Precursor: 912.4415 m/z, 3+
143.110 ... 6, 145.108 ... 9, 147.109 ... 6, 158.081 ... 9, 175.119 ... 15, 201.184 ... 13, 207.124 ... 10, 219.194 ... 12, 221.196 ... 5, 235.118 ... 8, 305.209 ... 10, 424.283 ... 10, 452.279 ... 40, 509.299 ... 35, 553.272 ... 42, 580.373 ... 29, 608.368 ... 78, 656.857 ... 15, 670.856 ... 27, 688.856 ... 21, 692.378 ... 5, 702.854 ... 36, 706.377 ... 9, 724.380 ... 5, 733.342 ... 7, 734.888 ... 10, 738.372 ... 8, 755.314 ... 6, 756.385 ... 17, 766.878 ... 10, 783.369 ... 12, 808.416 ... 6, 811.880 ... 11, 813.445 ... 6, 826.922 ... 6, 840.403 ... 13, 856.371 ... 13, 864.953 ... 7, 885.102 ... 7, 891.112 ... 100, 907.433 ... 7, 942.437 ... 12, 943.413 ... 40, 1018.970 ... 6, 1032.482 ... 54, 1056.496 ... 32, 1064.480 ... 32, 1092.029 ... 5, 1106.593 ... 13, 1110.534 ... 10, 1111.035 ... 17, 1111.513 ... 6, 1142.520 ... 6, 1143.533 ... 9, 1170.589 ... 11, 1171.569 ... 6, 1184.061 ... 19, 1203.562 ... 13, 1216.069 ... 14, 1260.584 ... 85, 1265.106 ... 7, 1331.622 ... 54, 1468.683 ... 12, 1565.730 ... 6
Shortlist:
1) (itraq8)-FGVPM(ox)GFGGPHAGFLSTSDQYSR (confidence 0.99)
Theoretical neutral mass: 2734.3116 Da; Error: -3.3 ppm; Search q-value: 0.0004; Protein's organism: Phaeodactylum tricornutum; Observed mass: 2734.303 Da; Stretches of unproven order: P4-M5, G6-G8, T17-D19, Q20-S22
Peak annotations:
175.119: y(1)
553.272: y(4)
856.371: y(7)
943.413: y(8)
1056.496: y(9)
1203.562: y(10)
1260.584: y(11)
1331.622: y(12)
1468.683: y(13)
1565.730: y(14)
783.369: y(14)(2+)
811.880: y(15)(2+)
942.437: y(18)(2+)
1064.480: y(20)(2+)
1142.520: y(22)(2+)
452.279: b(1)
509.299: b(2)
608.368: b(3)
1170.589: b(9)
702.854: b(11)(2+)
738.372: b(12)(2+)
766.878: b(13)(2+)
1092.029: b(19)(2+)
1032.482: y(20)-CH4SO(2+)
1106.593: b(9)-CH4SO
424.283: a(1)
580.373: a(3)
891.112: parent-CH4SO(3+)
207.124: internal PH-CO
235.118: internal PH

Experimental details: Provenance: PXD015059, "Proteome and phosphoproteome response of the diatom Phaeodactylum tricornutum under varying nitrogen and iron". Species sampled: Phaeodactylum tricornutum. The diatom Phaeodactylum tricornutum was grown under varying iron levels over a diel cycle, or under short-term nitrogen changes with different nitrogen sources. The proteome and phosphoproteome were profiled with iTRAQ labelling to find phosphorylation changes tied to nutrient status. Recorded for this sample: material: cells. Peptides were generated by digestion with trypsin. Instrument for these spectra: LTQ Orbitrap Velos.